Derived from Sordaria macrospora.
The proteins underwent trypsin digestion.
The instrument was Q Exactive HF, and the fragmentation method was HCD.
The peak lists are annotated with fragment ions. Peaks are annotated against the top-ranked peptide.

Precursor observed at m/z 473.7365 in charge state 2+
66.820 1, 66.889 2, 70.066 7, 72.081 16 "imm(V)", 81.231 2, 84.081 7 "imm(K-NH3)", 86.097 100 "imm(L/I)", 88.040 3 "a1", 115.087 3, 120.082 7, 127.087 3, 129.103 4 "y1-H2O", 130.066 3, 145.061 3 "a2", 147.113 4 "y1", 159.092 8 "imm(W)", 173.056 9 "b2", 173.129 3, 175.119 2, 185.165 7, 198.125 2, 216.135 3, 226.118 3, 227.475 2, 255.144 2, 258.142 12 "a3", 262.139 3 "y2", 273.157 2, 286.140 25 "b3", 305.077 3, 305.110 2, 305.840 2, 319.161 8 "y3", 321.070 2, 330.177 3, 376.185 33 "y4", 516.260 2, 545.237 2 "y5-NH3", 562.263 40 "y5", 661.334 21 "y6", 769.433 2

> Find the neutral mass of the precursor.
It comes to 945.458 Da, via (m/z − 1.00728) × 2.

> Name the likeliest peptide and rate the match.
DGLVWGGS[Formyl]K (prob. 90%)

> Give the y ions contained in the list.
y1, y2, y3, y4, y5 and y6.

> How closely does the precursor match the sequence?
Against the calculated m/z of 473.7351, the error is +3.0 ppm.

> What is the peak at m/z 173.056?
At m/z 173.056: b2, corresponding to the first 2 residues (DG), charge 1+.

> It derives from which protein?
Elongation factor 1-beta (SMACR_07431, A0A8S8ZQ80), residues 173 to 181.